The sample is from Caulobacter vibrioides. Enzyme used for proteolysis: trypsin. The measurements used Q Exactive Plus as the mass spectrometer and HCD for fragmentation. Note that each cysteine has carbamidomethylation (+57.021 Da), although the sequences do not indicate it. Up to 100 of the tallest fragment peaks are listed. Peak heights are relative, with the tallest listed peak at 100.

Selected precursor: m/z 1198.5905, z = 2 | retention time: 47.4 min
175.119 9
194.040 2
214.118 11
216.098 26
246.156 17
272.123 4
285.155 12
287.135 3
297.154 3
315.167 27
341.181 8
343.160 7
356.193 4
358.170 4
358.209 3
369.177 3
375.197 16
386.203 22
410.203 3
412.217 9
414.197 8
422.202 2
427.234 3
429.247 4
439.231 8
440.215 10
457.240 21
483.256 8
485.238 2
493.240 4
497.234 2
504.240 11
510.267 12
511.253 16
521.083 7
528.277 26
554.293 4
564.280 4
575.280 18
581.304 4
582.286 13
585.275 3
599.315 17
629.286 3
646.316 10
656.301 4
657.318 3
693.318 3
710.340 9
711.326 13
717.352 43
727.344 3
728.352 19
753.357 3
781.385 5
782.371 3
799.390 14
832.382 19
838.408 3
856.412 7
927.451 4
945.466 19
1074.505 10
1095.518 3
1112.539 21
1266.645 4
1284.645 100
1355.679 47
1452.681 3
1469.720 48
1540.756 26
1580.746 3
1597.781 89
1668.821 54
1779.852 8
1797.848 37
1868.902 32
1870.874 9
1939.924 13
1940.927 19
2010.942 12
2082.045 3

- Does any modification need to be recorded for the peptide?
  Negative.

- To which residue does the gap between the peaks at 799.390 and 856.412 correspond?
  Gap: 57.022 | Match: glycine (G) | Residue mass: 57.021

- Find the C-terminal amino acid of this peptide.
  Arginine (R).

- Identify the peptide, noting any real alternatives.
  TNVAAAAEAGANAPLEIDAAAEEAR - 0.99

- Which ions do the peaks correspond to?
  175.119 → y(1)
246.156 → y(2)
375.197 → y(3)
504.240 → y(4)
575.280 → y(5)
646.316 → y(6)
717.352 → y(7)
832.382 → y(8)
945.466 → y(9)
1074.505 → y(10)
1284.645 → y(12)
1355.679 → y(13)
1469.720 → y(14)
1540.756 → y(15)
1597.781 → y(16)
1668.821 → y(17)
1797.848 → y(18)
1868.902 → y(19)
1939.924 → y(20)
216.098 → b(2)
315.167 → b(3)
386.203 → b(4)
457.240 → b(5)
528.277 → b(6)
599.315 → b(7)
728.352 → b(8)
799.390 → b(9)
856.412 → b(10)
927.451 → b(11)
1112.539 → b(13)
358.170 → y(3)-NH3
629.286 → y(6)-NH3
1266.645 → y(12)-H2O
1452.681 → y(14)-NH3
1580.746 → y(16)-NH3
1779.852 → y(18)-H2O
297.154 → b(3)-H2O
369.177 → b(4)-NH3
439.231 → b(5)-H2O
440.215 → b(5)-NH3
510.267 → b(6)-H2O
511.253 → b(6)-NH3
581.304 → b(7)-H2O
582.286 → b(7)-NH3
710.340 → b(8)-H2O
711.326 → b(8)-NH3
781.385 → b(9)-H2O
782.371 → b(9)-NH3
838.408 → b(10)-H2O
1095.518 → b(13)-NH3
358.209 → a(4)
429.247 → a(5)
214.118 → internal-NV
272.123 → internal-AAE
285.155 → internal-NVA
343.160 → internal-AAAE
356.193 → internal-NVAA
1940.927 → y(20) M+1

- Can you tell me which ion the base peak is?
  The peak at m/z 1284.645 belongs to y(12), i.e. the last 12 residues (PLEIDAAAEEAR), charge 1+.